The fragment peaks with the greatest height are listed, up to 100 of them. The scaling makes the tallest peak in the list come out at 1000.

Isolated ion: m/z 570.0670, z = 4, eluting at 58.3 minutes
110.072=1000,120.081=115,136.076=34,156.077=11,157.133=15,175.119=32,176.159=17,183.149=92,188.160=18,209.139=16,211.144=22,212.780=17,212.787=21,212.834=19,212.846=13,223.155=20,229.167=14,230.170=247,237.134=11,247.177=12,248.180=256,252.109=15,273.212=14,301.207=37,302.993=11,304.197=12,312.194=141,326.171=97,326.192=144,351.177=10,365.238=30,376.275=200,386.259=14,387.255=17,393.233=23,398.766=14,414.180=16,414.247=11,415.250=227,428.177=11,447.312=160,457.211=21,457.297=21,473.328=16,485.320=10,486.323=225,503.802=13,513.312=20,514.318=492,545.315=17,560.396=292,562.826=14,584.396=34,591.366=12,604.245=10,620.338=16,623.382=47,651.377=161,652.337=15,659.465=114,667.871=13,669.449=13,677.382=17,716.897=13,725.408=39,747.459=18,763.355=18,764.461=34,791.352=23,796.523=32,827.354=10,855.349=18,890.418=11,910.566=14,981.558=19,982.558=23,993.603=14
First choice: (+229.16)-ANVHIPIDM(+15.99)MNHVLAK(+229.16) (uncertain, 55%); alternatively (+229.16)-ANVHIPIDMM(+15.99)NHVLAK(+229.16) (uncertain, 45%)
Too few site-determining ions to place the modification firmly.
Taxon: Equus caballus
Peak labels for the leading candidate: 376.275 is y1, 447.312 is y2, 560.396 is y3, 659.465 is y4, 796.523 is y5, 398.766 is y5^2, 910.566 is y6, 304.197 is y6^3, 652.337 is y9^2, 301.207 is b1, 415.250 is b2, 514.318 is b3, 651.377 is b4, 326.192 is b4^2, 764.461 is b5, 545.315 is b8^2, 620.338 is y9-CH4SO^2, 273.212 is a1, 387.255 is a2, 486.323 is a3, 623.382 is a4, 183.149 is int(IP-CO), 209.139 is int(VH-CO), 211.144 is int(IP), 237.134 is int(VH), 252.109 is int(NH), 326.171 is int(PID), 351.177 is int(NVH), 604.245 is int(PIDM(+15.99)M), 110.072 is Imm-H, 230.170 is intact tag

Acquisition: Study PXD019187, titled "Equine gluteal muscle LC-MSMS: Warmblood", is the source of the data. The biological source of the sample is Equus caballus. The sample: strain: Warmblood; material: gluteus medius muscle; mixed groups: myofibrillar myopathy and control horses in one TMT10 set; extract: RIPA buffer protein extract, tryptic peptides. For digestion, trypsin was used. Spectrometer: Q Exactive HF.